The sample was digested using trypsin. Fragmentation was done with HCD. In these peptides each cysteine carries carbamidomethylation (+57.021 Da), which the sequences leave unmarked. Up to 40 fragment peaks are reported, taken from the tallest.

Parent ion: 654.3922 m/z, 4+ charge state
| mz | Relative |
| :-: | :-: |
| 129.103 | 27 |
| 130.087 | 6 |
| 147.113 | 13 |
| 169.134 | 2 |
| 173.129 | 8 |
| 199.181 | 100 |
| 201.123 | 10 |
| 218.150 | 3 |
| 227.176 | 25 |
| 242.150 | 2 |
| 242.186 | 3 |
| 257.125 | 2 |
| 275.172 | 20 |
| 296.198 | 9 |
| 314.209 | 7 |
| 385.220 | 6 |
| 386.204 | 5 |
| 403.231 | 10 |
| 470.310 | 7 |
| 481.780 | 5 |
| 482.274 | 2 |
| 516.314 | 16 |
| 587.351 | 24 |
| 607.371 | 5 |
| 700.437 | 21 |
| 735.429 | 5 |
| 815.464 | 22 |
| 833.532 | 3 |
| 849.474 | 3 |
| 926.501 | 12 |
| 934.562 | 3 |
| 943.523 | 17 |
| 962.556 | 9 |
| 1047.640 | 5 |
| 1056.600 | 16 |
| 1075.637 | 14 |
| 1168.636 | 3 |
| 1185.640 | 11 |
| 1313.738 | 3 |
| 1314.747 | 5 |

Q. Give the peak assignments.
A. 129.103 = y1-H2O+, 130.087 = y1-NH3+, 147.113 = y1+, 199.181 = a2+, 201.123 = y2-NH3+, 218.150 = y2+, 227.176 = b2+, 242.150 = internal LQ, 242.186 = internal LK, 257.125 = internal QGA, 275.172 = y3+, 296.198 = b3-H2O+, 314.209 = b3+, 385.220 = y4-H2O+, 386.204 = y4-NH3+, 403.231 = y4+, 470.310 = internal SILR, 516.314 = y5+, 587.351 = y6+, 700.437 = y7+, 815.464 = y8+, 833.532 = b7+, 926.501 = y9-NH3+, 943.523 = y9+, 1047.640 = a9+, 1056.600 = y10+, 1075.637 = b9+, 1185.640 = y11+, 1313.738 = y12+

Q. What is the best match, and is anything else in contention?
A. ILSILRHQNLLKELQDLALQGAK (almost certain)